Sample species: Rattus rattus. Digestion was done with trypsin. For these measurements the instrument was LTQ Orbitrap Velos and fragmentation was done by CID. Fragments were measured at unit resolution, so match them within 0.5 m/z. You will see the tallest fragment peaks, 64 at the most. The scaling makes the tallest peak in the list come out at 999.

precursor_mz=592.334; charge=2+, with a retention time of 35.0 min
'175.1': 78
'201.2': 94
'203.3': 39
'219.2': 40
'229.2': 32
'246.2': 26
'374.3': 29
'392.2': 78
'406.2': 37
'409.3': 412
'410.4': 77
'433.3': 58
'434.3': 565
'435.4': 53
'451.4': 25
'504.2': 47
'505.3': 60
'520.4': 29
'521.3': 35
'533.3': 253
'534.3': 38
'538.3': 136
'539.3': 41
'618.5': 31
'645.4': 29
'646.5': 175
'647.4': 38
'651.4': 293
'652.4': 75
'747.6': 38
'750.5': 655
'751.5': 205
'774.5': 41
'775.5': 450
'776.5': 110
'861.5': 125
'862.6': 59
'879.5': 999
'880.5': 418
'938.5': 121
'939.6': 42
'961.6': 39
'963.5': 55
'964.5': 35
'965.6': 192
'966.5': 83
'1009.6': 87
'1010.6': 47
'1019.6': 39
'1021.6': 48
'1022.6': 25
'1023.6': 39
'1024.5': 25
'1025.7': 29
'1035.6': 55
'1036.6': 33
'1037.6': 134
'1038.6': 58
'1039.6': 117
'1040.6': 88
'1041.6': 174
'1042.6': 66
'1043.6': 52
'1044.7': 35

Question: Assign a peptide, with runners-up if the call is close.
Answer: [iTRAQ8plex]-EVIEYAR
Estimated probability: 0.99

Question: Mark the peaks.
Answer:
175.1,y1
246.2,y2
409.3,y3
538.3,y4
651.4,y5
750.5,y6
434.3,b1
533.3,b2
646.5,b3
775.5,b4
938.5,b5
1009.6,b6
229.2,y2-17
392.2,y3-17
520.4,y4-18
521.3,y4-17
406.2,a1
505.3,a2
618.5,a3
410.4,y3 iso1
435.4,b1 iso1
534.3,b2 iso1
539.3,y4 iso1
647.4,b3 iso1
652.4,y5 iso1
751.5,y6 iso1
776.5,b4 iso1
939.6,b5 iso1
1010.6,b6 iso1

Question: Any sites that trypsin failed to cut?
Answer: No missed sites.

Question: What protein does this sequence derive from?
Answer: Beta-hexosaminidase subunit alpha (Hexa, Q641X3, Rattus norvegicus), residues 241 to 247.